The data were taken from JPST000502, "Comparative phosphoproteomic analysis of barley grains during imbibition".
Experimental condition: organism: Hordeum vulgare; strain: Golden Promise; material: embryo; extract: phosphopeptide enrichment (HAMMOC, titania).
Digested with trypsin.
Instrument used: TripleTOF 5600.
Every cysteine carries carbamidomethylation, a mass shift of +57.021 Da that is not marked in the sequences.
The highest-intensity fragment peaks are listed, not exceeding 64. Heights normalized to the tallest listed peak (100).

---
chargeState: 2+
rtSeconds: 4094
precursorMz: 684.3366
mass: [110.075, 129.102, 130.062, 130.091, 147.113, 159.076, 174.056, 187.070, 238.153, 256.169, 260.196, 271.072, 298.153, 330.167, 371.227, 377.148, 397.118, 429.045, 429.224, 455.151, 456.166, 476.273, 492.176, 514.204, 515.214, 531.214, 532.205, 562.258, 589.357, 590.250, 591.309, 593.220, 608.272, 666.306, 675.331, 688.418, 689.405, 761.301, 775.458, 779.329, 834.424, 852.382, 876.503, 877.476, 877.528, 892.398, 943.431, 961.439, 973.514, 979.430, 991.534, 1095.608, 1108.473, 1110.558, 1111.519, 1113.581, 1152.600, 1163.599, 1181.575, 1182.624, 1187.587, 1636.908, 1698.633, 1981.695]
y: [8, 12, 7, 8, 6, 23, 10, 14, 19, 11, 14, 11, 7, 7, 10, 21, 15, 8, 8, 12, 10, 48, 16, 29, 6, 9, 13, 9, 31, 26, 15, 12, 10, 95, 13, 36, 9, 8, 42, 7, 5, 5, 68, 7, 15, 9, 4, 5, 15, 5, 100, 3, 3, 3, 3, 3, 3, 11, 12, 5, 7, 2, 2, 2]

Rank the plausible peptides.
DAW[+3.9949]DTSVISEIK
How sure: 0.90

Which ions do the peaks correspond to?
y1 147.113 | y2 260.196 | y4 476.273 | y5 589.357 | y6 688.418 | y7 775.458 | y8 876.503 | y9 991.534 | y10²⁺ 591.309 | b2 187.070 | b3 377.148 | b4 492.176 | b5 593.220 | b7 779.329 | b8 892.398 | b9 979.430 | b10 1108.473 | y1-H2O 129.102 | y3-H2O 371.227 | y9-H2O 973.514 | y10-H2O 1163.599 | b7-H2O 761.301 | b9-H2O 961.439 | a2 159.076 | p-H2O²⁺ 675.331 | internal ISE 330.167

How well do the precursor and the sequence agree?
Theoretical m/z 684.3381; mass error -2.2 ppm.

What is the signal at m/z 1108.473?
m/z 1108.473: b10, the first 10 residues (DAWDTSVISE), charge 1+.

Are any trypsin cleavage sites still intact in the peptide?
Zero.

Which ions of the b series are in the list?
b2, b3, b4, b5, b7, b8, b9 and b10.